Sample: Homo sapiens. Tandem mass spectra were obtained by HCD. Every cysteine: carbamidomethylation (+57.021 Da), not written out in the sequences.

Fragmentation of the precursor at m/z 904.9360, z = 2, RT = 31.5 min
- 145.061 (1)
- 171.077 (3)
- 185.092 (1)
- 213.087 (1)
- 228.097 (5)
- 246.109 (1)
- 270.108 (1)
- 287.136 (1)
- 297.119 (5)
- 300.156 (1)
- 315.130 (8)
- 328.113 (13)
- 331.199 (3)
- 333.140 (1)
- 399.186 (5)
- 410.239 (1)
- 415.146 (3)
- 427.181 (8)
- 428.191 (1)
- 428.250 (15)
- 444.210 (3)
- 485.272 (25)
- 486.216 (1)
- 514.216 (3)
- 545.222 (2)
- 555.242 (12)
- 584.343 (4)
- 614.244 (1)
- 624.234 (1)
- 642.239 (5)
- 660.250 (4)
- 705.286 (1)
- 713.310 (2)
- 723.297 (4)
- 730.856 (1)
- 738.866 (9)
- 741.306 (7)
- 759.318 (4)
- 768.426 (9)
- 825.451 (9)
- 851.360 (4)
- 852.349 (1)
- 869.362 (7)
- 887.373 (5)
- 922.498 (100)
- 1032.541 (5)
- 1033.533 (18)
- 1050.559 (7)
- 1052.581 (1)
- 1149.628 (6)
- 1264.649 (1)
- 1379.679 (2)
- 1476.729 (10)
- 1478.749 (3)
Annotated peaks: 331.199 -> y3 +PSK | 428.250 -> y4 +P | 485.272 -> y5 +G | 584.343 -> y6 +V | 768.426 -> y8 +PS | 825.451 -> y9 +G | 922.498 -> y10 +P | 1050.559 -> y11 +Q | 1149.628 -> y12 +V | 1264.649 -> y13 +D | 1379.679 -> y14 +D | 1476.729 -> y15 +P | 738.866 -> y15++ | 145.061 -> b2 +SG | 246.109 -> b3 +T | 333.140 -> b4 +S | 545.222 -> b6 +PD | 660.250 -> b7 +D | 759.318 -> b8 +V | 887.373 -> b9 +Q | 410.239 -> y4-H2O | 1032.541 -> y11-H2O | 1033.533 -> y11-NH3 | 228.097 -> b3-H2O | 315.130 -> b4-H2O | 642.239 -> b7-H2O | 741.306 -> b8-H2O | 869.362 -> b9-H2O | 185.092 -> int(SP) | 213.087 -> int(PD) | 328.113 -> int(PDD) | 415.146 -> int(SPDD) | 427.181 -> int(PDDV) | 555.242 -> int(PDDVQ)
Top hit: SGTSPDDVQPGPSVGPPSK
Estimated confidence: 99%
Could also be: none
Mods: none | Monoisotopic mass: 1807.8588 Da | Intensity explained: 88% | Protein match: Nitric oxide synthase-interacting protein (NOSIP, Q9Y314) | Location: 135-153 | Protein's organism: Homo sapiens | Order not fixed by the main ion series: S1-G2, P12-S13, P17-K19